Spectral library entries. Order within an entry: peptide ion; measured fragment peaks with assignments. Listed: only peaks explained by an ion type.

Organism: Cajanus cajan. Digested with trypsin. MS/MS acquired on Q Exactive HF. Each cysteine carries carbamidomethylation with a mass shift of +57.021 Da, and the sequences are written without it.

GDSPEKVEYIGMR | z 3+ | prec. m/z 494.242
136.076 [45] immonium Y,
145.061 [9] a2,
157.097 [10] int SP-CO,
158.092 [15] y1-NH3,
161.074 [13] int GM-CO,
173.055 [20] b2,
175.119 [34] y1,
185.092 [7] int SP,
189.069 [8] int GM,
199.108 [12] int PE-CO,
201.123 [4] int VE-CO,
227.103 [15] int PE,
229.119 [4] int VE,
289.133 [5] y2-NH3,
296.124 [6] int SPE-H2O,
306.159 [2] y2,
314.135 [3] int SPE,
346.154 [11] y3-NH3,
355.197 [11] int PEK,
357.213 [4] int EKV,
363.180 [100] y3,
454.265 [5] int PEKV,
459.236 [5] y4-NH3,
468.172 [5] b5-H2O,
476.265 [51] y4,
498.270 [6] y8 2+,
583.310 [4] int PEKVE,
611.320 [9] y10 2+,
639.328 [47] y5,
695.336 [12] b7-H2O,
746.370 [6] int PEKVEY,
750.359 [9] y6-H2O,
768.370 [51] y6,
824.380 [8] b8-H2O,
842.388 [7] b8,
867.438 [46] y7,
995.531 [21] y8,
1124.575 [11] y9
How sure: 99%

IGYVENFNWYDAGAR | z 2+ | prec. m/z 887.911
136.076 [100] immonium Y,
143.118 [2] a2,
159.092 [8] immonium W,
171.113 [3] b2,
175.119 [13] y1,
193.097 [8] int GY-CO,
221.092 [11] int GY,
229.118 [9] int VE,
235.144 [14] int YV-CO,
262.118 [4] int NF,
263.139 [3] int YV,
303.177 [11] y3,
320.161 [9] int GYV,
334.176 [28] b3,
343.160 [3] int VEN,
374.214 [48] y4,
489.241 [17] y5,
652.305 [23] y6,
659.305 [3] b6-NH3,
838.384 [26] y7,
935.401 [4] y8-NH3,
952.426 [53] y8,
1099.495 [32] y9,
1196.521 [7] y10-NH3,
1213.540 [44] y10,
1324.571 [10] y11-H2O,
1325.556 [9] y11-NH3,
1342.580 [69] y11,
1441.645 [23] y12,
1661.722 [4] y14
How sure: 99%

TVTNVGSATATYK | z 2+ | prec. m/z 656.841
136.076 [11] immonium Y,
147.113 [13] y1,
173.129 [100] a2,
198.088 [8] int TN-H2O,
201.123 [37] b2,
216.098 [39] int TN,
302.171 [7] b3,
310.176 [15] y2,
315.166 [7] int VTN,
398.204 [11] b4-H2O,
411.224 [19] y3,
416.214 [8] b4,
482.261 [11] y4,
515.284 [5] b5,
583.310 [11] y5,
654.345 [11] y6,
741.379 [17] y7,
780.388 [10] y8-H2O,
798.399 [89] y8,
897.468 [30] y9,
1011.511 [16] y10,
1112.558 [30] y11
How sure: 99%

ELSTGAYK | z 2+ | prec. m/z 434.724
130.086 [26] y1-NH3,
136.076 [45] immonium Y,
141.066 [10] int TG-H2O,
147.113 [47] y1,
159.077 [7] int TG,
161.092 [13] int ST-CO,
171.077 [19] int ST-H2O,
189.087 [9] int ST,
215.139 [66] a2,
225.123 [19] b2-H2O,
228.098 [15] int STG-H2O,
230.114 [12] int TGA,
246.109 [10] int STG,
292.165 [13] y2-H2O,
310.176 [60] y2,
312.156 [7] b3-H2O,
317.145 [22] int STGA,
381.214 [12] y3,
438.235 [72] y4,
539.282 [39] y5,
608.308 [6] y6-H2O,
626.314 [100] y6
How sure: 99%

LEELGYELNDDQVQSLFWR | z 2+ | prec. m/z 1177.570
136.076 [45] immonium Y,
175.119 [26] y1,
193.097 [13] int GY-CO,
215.139 [19] a2,
221.091 [15] int GY,
243.134 [95] b2,
259.092 [16] int EE,
293.113 [13] int YE,
300.154 [15] int ELG,
361.199 [27] y2,
372.176 [54] b3,
508.266 [58] y3,
621.349 [15] y4,
708.384 [61] y5,
836.438 [60] y6,
935.512 [15] y7,
1063.567 [72] y8,
1293.628 [44] y10,
1407.669 [100] y11,
1520.747 [78] y12,
1631.775 [18] y13-H2O,
1649.788 [64] y13,
1869.869 [65] y15
How sure: 99%

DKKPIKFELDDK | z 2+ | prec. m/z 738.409
130.086 [6] y1-NH3,
147.113 [8] y1,
183.149 [6] int PI-CO,
211.144 [4] int PI,
226.119 [34] b2-H2O,
227.103 [3] b2-NH3,
244.129 [15] b2,
245.113 [2] y2-NH3,
257.197 [5] int KK,
262.140 [24] y2,
277.118 [2] int FE,
339.239 [7] int KPI,
354.213 [5] b3-H2O,
372.225 [7] b3,
377.167 [7] y3,
467.333 [2] int KKPI,
486.308 [5] int PIKF,
490.251 [8] y4,
505.230 [2] int FELD,
518.298 [3] int IKFE,
552.800 [7] y9 2+,
582.360 [2] b5,
601.282 [3] y5-H2O,
607.845 [3] b10 2+,
608.338 [2] y10-NH3 2+,
615.351 [7] int PIKFE,
616.848 [11] y10 2+,
619.292 [8] y5,
680.896 [7] y11 2+,
728.435 [10] int PIKFEL,
729.403 [2] parent-H2O 2+,
748.350 [5] y6-H2O,
766.363 [17] y6,
876.446 [3] y7-H2O,
894.458 [15] y7,
986.563 [2] b8,
1007.541 [7] y8,
1086.583 [12] y9-H2O,
1099.651 [5] b9,
1104.594 [100] y9,
1214.680 [10] b10,
1232.687 [9] y10,
1329.709 [4] b11
How sure: 99%